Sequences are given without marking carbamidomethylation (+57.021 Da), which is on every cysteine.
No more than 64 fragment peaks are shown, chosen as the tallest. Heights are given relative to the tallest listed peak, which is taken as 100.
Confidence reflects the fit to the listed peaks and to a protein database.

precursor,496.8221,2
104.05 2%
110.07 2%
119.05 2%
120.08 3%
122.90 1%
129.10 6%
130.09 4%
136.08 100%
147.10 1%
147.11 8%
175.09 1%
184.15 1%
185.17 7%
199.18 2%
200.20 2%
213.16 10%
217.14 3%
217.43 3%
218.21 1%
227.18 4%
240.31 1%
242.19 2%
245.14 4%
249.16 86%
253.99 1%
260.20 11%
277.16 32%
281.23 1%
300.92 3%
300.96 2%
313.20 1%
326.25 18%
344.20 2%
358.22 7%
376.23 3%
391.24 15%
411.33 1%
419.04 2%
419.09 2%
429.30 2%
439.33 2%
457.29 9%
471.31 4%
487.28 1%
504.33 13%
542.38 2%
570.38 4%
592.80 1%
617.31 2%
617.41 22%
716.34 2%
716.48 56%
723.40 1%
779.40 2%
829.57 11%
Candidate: YLVLLMLK (prob. 0.99)
Formula: C49H85N9O10S; Monoisotopic mass: 991.6140 Da; Precursor error: +15.7 ppm; Bonds covered: 7 of 7; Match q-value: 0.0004; Source protein: DNA primase (dnaG, A0A2X0PY11); Residues: 471-478; Protein's organism: Brochothrix thermosphacta; Neutral mass: 991.630 Da; Order taken from the database: none
Fragment matches: 147.11 (y1), 260.20 (y2), 391.24 (y3), 504.33 (y4), 617.41 (y5), 716.48 (y6), 829.57 (y7), 277.16 (b2), 376.23 (b3), 129.10 (y1-H2O), 130.09 (y1-NH3), 242.19 (y2-H2O), 358.22 (b3-H2O), 471.31 (b4-H2O), 249.16 (a2), 185.17 (internal LV-CO), 199.18 (internal LL-CO), 213.16 (internal LV), 217.14 (internal LM-CO), 227.18 (internal LL), 245.14 (internal LM), 326.25 (internal LVL), 439.33 (internal LVLL), 457.29 (internal VLLM), 104.05 (immonium M), 136.08 (immonium Y)

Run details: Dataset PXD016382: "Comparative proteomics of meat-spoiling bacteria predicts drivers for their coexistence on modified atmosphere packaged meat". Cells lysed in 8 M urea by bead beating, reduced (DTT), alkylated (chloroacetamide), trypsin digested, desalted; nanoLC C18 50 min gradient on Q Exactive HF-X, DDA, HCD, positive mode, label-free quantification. Experimental condition: material: bacterial cells; medium: meat simulation medium; time: exponential growth phase. The enzyme used for digestion was trypsin. Precursors were fragmented using HCD; instrument: Q Exactive HF-X.